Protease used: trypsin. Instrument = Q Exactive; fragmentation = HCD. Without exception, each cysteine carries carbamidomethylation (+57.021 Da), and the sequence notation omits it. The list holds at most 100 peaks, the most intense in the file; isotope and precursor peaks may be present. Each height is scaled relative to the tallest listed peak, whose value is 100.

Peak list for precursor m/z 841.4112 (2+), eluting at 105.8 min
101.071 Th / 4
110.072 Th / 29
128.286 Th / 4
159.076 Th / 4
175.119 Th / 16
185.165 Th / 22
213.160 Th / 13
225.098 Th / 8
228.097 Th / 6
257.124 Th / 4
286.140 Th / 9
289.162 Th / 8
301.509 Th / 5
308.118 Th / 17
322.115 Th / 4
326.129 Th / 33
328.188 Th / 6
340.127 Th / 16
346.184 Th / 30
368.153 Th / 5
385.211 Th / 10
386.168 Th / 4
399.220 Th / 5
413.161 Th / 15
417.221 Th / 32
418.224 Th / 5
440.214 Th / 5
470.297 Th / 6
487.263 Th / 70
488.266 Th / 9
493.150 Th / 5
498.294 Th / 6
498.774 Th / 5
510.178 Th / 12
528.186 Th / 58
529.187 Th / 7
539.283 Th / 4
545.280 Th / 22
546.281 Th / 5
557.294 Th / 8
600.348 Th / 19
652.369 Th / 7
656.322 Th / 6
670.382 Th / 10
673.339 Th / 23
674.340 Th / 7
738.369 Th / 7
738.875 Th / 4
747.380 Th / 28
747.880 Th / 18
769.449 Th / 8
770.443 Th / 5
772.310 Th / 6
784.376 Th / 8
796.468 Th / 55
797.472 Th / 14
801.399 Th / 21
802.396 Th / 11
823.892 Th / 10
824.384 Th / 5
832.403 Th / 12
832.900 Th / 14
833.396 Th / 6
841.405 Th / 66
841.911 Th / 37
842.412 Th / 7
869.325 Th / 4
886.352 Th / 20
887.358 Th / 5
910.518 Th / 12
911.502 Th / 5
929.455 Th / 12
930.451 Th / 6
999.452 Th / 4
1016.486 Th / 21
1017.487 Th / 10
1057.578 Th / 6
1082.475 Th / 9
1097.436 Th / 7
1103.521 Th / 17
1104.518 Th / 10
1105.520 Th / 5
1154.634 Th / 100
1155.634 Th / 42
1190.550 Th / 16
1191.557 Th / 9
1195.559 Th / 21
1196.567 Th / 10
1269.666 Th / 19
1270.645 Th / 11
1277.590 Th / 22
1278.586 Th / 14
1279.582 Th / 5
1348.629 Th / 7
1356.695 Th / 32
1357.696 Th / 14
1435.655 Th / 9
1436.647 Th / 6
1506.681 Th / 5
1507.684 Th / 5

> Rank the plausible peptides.
GMHSDPFNPVLPTNR
P(correct): 0.99

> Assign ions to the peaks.
175.119 = y1, 289.162 = y2, 487.263 = y4, 600.348 = y5, 796.468 = y7, 910.518 = y8, 1057.578 = y9, 1154.634 = y10, 1269.666 = y11, 1356.695 = y12, 747.380 = y13++, 326.129 = b3, 413.161 = b4, 528.186 = b5, 772.310 = b7, 886.352 = b8, 1082.475 = b10, 1195.559 = b11, 738.369 = y13-H2O++, 308.118 = b3-H2O, 510.178 = b5-H2O, 869.325 = b8-NH3, 832.403 = p-H2O++, 832.900 = p-NH3++, 841.405 = p++, 185.165 = internal VL-CO, 213.160 = internal VL, 225.098 = internal HS, 322.115 = internal HSD-H2O, 340.127 = internal HSD, 110.072 = Imm-H, 488.266 = y4 iso1, 529.187 = b5 iso1, 738.875 = y13-H2O++ iso1, 747.880 = y13++ iso1, 797.472 = y7 iso1, 833.396 = p-NH3++ iso1, 841.911 = p++ iso1, 842.412 = p++ iso2, 887.358 = b8 iso1, 1155.634 = y10 iso1, 1196.567 = b11 iso1, 1357.696 = y12 iso1

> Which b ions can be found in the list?
b3, b4, b5, b7, b8, b10 and b11.

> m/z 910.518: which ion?
m/z 910.518 is y8: the last 8 residues (NPVLPTNR), charge 1+.

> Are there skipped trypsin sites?
It has none.

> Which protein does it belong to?
RNA polymerase II-associated protein 3 (RPAP3, Q5ZKQ3, Gallus gallus), residues 159 to 173.